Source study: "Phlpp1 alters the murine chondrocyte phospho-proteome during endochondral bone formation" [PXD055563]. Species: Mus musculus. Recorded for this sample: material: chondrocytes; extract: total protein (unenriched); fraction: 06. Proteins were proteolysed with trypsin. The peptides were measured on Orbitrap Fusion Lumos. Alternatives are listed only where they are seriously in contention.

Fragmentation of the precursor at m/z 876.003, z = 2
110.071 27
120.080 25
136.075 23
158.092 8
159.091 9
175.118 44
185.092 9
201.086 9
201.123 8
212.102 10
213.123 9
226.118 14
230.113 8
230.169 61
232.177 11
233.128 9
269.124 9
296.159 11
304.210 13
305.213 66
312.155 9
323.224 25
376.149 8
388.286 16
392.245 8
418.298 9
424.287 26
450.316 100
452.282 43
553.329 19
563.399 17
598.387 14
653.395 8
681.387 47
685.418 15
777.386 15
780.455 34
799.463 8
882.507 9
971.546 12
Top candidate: [TMTpro]-FTQVTANSFK[TMTpro] - near certain, 99%
Modified residues: a TMTpro tag on the N-terminus and a TMTpro tag on K10 | Chemical formula: C68[13C]14H129N15[15N]4O22 | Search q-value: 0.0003 | Protein match: Collagen alpha-1(XII) chain (Col12a1, Q60847) | Organism: Mus musculus | Precursor neutral mass: 1749.991 Da | Order taken from the database: T5-A6, F9-K10
Assigned peaks: 305.21 -> whole tag; 681.39 -> b3; 452.28 -> b1; 780.46 -> b4; 424.29 -> a1; 120.08 -> Imm-F; 553.33 -> b2; 685.42 -> y3; 598.39 -> y2; 971.55 -> y6; 799.46 -> y4; 653.40 -> a3